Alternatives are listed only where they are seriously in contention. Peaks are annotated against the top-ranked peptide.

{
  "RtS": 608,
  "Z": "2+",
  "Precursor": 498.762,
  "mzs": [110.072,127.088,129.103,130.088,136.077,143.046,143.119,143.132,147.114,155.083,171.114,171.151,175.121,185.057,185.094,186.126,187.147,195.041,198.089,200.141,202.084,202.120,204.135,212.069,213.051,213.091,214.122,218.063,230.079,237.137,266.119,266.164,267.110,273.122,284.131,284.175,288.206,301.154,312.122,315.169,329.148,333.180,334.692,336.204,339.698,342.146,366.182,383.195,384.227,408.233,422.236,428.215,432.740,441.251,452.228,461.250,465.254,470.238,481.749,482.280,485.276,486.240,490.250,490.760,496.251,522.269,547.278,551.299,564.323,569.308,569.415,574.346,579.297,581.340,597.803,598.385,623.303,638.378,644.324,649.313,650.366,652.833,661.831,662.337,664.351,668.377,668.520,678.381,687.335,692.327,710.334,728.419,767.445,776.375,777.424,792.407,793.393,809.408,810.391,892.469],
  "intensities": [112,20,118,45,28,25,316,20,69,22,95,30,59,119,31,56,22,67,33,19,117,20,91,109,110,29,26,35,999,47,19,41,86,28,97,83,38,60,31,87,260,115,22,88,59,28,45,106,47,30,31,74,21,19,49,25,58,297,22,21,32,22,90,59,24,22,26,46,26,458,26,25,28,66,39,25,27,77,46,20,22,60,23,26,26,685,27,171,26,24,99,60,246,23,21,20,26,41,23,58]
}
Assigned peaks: 147.114 y(1); 204.135 y(2); 333.180 y(3); 470.238 y(4); 569.308 y(5); 668.377 y(6); 334.692 y(6)++; 767.445 y(7); 384.227 y(7)++; 441.251 y(8)++; 230.079 b(2); 329.148 b(3); 428.215 b(4); 664.351 b(6); 793.393 b(7); 129.103 y(1)-H2O; 130.088 y(1)-NH3; 186.126 y(2)-H2O; 315.169 y(3)-H2O; 452.228 y(4)-H2O; 551.299 y(5)-H2O; 650.366 y(6)-H2O; 432.740 y(8)-NH3++; 212.069 b(2)-H2O; 213.051 b(2)-NH3; 312.122 b(3)-NH3; 202.084 a(2); 301.154 a(3); 490.250 p-NH3++; 214.122 int. NV; 237.137 int. VH; 267.110 int. HE; 336.204 int. VVH; 366.182 int. VHE; 110.072 immonium H
Potential peptides:
1) DNVVVHEGK | near certain
Elemental formula: C42H69N13O15; Matched intensity: 62%; Bond coverage: 8 of 8; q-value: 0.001

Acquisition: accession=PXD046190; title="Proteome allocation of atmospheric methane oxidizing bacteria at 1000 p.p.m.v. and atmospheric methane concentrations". The study's record names Methylocystis rosea SV97 and Methylocapsa palsarum. Sample conditions: strain: MG08; material: cells from filter culture. Digestion of the proteins employed trypsin. The mass spectrometer used was Orbitrap Exploris 480, with HCD as the fragmentation method.